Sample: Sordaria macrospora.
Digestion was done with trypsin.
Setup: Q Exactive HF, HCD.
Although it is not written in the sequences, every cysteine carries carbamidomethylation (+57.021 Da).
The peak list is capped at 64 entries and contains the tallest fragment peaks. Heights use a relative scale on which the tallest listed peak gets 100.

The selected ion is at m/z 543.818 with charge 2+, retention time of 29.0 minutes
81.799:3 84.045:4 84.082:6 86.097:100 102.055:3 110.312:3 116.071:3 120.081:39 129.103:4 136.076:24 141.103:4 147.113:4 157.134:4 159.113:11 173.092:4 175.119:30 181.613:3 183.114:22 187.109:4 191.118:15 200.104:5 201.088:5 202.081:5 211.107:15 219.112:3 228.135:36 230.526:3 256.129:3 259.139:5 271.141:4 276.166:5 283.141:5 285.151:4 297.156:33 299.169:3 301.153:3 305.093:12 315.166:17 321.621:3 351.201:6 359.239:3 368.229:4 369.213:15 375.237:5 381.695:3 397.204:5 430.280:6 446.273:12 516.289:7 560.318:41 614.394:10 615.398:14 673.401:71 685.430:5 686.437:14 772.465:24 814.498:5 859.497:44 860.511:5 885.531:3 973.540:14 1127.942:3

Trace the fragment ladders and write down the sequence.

Precursor (2+) at m/z 543.818: neutral mass 1085.621 Da.

With water plus a proton (19.018) as the starting point, the y ladder from the C-terminus reads:
y1 175.119: +156.101 = R
y2 276.166: +101.047 = T
y3 375.237: +99.071 = V
y4 446.273: +71.036 = A
y5 560.318: +114.045 = N
y6 673.401: +113.083 = L/I
y7 772.465: +99.064 = V
y8 859.497: +87.032 = S
y9 973.540: +114.043 = N
Going from the last y ion to the whole peptide (MH+): 113.09 = L/I

The b ladder begins at 1.007 (a proton) and is read from the N-terminus:
b2 228.135: +227.128 = a gap consistent with A + R, or L/I + N, or Q + V
b3 315.166: +87.031 = S

The peptide LNSVLNAVTR is the match, with a theoretical mass of 1085.619 Da. The masses do not tell L from I, so that choice is not read from the ladders.

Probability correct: 99%
Peak identities:
  86.097 immonium L/I
  159.113 SV-CO internal
  175.119 y1
  187.109 SV internal
  202.081 NS internal
  211.107 b2-NH3
  228.135 b2
  259.139 y2-NH3
  276.166 y2
  283.141 NSV-H2O internal
  297.156 b3-H2O
  299.169 LNA internal
  301.153 NSV internal
  315.166 b3
  375.237 y3
  397.204 b4-NH3
  446.273 y4
  560.318 y5
  673.401 y6
  772.465 y7
  859.497 y8
  973.540 y9